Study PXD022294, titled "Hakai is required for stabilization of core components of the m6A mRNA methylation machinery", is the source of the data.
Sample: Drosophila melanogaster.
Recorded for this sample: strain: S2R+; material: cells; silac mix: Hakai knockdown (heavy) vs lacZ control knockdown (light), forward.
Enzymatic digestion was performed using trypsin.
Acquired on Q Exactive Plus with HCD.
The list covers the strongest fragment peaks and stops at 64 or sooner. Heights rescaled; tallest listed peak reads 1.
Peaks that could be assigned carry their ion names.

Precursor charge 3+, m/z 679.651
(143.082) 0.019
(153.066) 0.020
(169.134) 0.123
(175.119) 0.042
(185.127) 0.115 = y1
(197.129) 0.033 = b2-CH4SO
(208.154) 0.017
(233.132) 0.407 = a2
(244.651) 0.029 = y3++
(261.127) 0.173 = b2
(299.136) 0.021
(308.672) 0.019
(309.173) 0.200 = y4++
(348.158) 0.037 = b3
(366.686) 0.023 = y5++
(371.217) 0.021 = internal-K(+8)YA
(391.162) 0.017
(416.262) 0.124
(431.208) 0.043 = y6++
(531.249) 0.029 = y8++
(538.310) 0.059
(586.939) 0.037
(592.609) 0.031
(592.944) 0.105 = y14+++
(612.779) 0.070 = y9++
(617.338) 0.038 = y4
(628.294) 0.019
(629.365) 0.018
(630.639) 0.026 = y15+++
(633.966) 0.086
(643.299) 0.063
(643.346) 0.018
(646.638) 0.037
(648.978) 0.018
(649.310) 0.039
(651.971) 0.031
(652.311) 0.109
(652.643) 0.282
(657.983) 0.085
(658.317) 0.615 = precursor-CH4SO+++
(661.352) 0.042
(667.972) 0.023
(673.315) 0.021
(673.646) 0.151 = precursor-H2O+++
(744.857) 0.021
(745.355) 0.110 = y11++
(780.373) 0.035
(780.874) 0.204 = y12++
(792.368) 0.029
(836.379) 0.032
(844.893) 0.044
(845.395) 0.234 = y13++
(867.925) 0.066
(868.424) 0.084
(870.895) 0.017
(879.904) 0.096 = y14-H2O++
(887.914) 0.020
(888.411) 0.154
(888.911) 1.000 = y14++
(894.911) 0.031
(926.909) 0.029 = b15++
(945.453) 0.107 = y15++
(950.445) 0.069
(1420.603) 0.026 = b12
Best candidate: M(ox)LSEAEK(+8)YAEEDER(+10)HR(+10) (very high)
Modifications: oxidation on M1, a heavy SILAC label on K7, a heavy SILAC label on R14 and a heavy SILAC label on R16
Chemical formula: C64[13C]18H129N15[15N]10O32S
Backbone bonds with an ion: 12 of 15
Protein's organism: Drosophila melanogaster